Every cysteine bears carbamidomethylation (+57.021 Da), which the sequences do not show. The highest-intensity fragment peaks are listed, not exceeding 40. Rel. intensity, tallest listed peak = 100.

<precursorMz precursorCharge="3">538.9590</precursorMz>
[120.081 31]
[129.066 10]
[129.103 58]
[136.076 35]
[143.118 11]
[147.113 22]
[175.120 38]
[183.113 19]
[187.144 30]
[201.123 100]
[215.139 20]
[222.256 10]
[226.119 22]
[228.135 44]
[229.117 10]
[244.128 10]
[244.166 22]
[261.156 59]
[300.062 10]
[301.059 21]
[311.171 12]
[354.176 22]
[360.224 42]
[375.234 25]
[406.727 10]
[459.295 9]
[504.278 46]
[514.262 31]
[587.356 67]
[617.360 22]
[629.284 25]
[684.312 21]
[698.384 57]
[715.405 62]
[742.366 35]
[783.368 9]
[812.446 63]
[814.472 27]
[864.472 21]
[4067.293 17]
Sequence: GAGCVGLSVVQGAVVNK, probability 0.99
Mods: only the fixed ones
Precursor error: -0.5 ppm
From protein: S-(hydroxymethyl)glutathione dehydrogenase (BJF96_g2652, A0A2J8FS23)
Protein positions: 202-218
Protein's organism: Verticillium dahliae
Measured neutral mass: 1613.855 Da
Cleavage: one end was not made by the enzyme
Order not fixed by the main ion series: G1-A2, G3-V9, G12-A13
Annotated peaks:
- 587.36: y6+
- 715.41: y7+
- 261.16: y2+
- 129.10: y1-H2O+
- 698.38: y7-NH3+
- 228.14: internal GAV
- 360.22: y3+
- 814.47: y8+
- 147.11: y1+
- 684.31: b8-H2O+
- 129.07: b2+
- 244.13: y2-NH3+
- 783.37: b9-H2O+
- 459.30: y4+

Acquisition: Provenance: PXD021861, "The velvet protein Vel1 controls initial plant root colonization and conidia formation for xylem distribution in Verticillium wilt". Sample species: Verticillium dahliae JR2. Recorded for this sample: strain: JR2; material: mycelium; medium: potato dextrose medium; time: 72 h growth; extract: GFP-Trap affinity pull-down. Digestion enzyme: trypsin. The instrument was Q Exactive HF. Processing: isotope clusters collapsed and converted to charge 1; other peaks left as measured.